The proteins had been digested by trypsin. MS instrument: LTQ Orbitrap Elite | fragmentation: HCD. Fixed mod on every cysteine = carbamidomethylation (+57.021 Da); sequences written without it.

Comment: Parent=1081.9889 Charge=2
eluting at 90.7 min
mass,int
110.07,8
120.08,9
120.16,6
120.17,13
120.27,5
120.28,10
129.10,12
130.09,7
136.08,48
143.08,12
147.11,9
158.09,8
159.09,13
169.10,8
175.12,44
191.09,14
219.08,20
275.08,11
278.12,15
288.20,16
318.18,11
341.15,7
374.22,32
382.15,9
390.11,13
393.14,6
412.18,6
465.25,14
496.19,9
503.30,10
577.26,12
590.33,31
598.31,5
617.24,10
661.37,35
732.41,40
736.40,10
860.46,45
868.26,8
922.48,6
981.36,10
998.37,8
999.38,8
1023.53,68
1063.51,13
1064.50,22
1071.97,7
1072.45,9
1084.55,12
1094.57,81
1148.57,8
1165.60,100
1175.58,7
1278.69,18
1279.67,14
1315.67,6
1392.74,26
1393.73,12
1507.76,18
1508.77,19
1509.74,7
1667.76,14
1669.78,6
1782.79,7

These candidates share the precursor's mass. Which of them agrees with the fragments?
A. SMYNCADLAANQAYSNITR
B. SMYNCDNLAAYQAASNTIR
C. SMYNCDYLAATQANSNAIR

Choice B (SMYNCDNLAAYQAASNTIR).

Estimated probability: 99%
Peak annotations:
| m/z | ion |
|---|---|
| 175.12 | y1 |
| 288.20 | y2 |
| 503.30 | y4 |
| 590.33 | y5 |
| 661.37 | y6 |
| 732.41 | y7 |
| 860.46 | y8 |
| 1023.53 | y9 |
| 1094.57 | y10 |
| 1165.60 | y11 |
| 1278.69 | y12 |
| 1392.74 | y13 |
| 1507.76 | y14 |
| 219.08 | b2 |
| 382.15 | b3 |
| 496.19 | b4 |
| 998.37 | b8 |
| 158.09 | y1-17 |
| 1148.57 | y11-17 |
| 868.26 | b7-17 |
| 981.36 | b8-17 |
| 191.09 | a2 |
| 143.08 | AA internal |
| 275.08 | NC internal |
| 278.12 | YN internal |
| 390.11 | NCD internal |
| 136.08 | imm(Y) |
| 999.38 | b8 iso1 |
| 1508.77 | y14 iso1 |